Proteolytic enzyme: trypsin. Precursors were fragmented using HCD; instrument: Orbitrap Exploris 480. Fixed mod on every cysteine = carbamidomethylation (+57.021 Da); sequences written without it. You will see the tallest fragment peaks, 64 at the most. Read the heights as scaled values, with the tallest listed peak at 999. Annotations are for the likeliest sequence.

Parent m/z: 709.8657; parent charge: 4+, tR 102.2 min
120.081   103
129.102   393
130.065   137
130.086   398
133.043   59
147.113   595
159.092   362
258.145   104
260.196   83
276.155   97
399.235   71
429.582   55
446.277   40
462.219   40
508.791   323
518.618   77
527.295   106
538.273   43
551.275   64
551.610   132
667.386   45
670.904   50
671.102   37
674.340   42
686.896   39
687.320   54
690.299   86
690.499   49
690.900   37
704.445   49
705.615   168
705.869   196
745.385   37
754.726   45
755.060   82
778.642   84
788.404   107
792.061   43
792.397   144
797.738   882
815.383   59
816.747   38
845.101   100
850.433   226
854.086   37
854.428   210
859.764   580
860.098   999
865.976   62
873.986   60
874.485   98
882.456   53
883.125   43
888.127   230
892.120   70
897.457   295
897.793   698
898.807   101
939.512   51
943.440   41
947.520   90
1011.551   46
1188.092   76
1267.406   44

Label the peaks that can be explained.
147.113  y1 +K
260.196  y2 +I
446.277  y3 +W
429.582  y11^3
873.986  y15^2
947.520  y16^2 +F
1011.551  y17^2 +Q
399.235  b3 +RLE
527.295  b4 +Q
687.320  b5 +C
815.383  b6 +Q
943.440  b7 +Q
674.340  b16^3
754.726  b19^3 +AAV
797.738  b20^3 +E
859.764  b21^3 +W
129.102  y1-H2O
130.086  y1-NH3
705.615  p-NH3^4
120.081  immonium F
133.043  immonium C(cam)
159.092  immonium W
705.869  p-NH3^4 13C
755.060  b19^3 13C
860.098  b21^3 13C
874.485  y15^2 13C

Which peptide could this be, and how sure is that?
* RLEQCQQFALFERSARAAVEWIK: 90%